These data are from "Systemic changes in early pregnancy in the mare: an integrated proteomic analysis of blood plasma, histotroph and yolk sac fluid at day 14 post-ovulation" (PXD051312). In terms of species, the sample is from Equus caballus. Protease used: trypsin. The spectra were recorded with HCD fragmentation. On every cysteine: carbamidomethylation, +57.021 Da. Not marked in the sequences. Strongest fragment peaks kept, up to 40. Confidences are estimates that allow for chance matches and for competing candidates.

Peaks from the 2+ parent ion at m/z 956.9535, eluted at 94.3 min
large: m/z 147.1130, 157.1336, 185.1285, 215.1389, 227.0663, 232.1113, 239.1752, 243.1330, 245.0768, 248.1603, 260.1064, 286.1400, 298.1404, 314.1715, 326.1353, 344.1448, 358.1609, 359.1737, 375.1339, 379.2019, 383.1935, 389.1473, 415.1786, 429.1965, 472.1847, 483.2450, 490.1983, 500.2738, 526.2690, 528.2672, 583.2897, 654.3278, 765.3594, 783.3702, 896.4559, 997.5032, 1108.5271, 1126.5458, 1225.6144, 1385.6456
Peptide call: ALEDVCVETIEAGFMTK
Confidence in the match: 99%
Could also be: -
Mods: only the fixed ones | Elemental formula: C82H133N19O29S2 | Error: -1.8 ppm | Explained intensity: 92% | Organism: Equus caballus | Precursor neutral mass: 1911.892 Da
Annotated peaks:
a2	157.1336
b2	185.1285
y6	654.3278
y10	1126.5458
y7	783.3702
y5	583.2897
b4	429.1965
y12	1385.6456
internal ED	245.0768
y9	997.5032
y2	248.1603
y3	379.2019
y11	1225.6144
internal LED	358.1609
internal VC	260.1064
y4	526.2690
y8	896.4559
internal VC-CO	232.1113
internal EDV	344.1448
b5	528.2672
y1	147.1130
a5	500.2738
internal LE	243.1330
b3	314.1715
internal CVE	389.1473
y7-H2O	765.3594
internal ED-H2O	227.0663
internal EDV-H2O	326.1353
internal CVET	490.1983
y10-H2O	1108.5271
internal TI	215.1389
internal DVC	375.1339
internal VCV	359.1737